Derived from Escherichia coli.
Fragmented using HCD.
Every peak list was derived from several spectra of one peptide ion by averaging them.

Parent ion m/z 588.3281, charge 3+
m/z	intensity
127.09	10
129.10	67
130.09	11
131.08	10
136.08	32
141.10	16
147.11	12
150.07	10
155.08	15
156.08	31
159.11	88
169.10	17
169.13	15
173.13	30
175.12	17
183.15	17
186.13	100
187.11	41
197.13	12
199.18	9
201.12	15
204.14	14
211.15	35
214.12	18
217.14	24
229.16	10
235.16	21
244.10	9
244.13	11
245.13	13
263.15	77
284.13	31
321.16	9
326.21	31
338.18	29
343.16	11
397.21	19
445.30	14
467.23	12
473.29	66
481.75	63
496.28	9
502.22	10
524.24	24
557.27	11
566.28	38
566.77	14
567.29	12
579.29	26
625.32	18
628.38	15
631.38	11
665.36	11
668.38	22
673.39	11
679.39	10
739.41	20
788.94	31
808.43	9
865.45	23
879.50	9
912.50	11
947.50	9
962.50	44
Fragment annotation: 147.11 -> y(1); 204.14 -> y(2); 631.38 -> y(6); 879.50 -> y(8); 739.41 -> y(13)++; 788.94 -> y(14)++; 187.11 -> b(2); 129.10 -> y(1)-H2O; 130.09 -> y(1)-NH3; 186.13 -> y(2)-H2O; 673.39 -> y(12)-NH3++; 169.10 -> b(2)-H2O; 625.32 -> b(6)-NH3; 159.11 -> a(2); 343.16 -> internal VDQ
Best match: SVVDQINKTFGELKGK
Reliability: fairly confident
Mods: none | Monoisotopic mass: 1761.9625 Da | Order taken from the database: S1-V2, D4-K8, T9-F10, G11-K14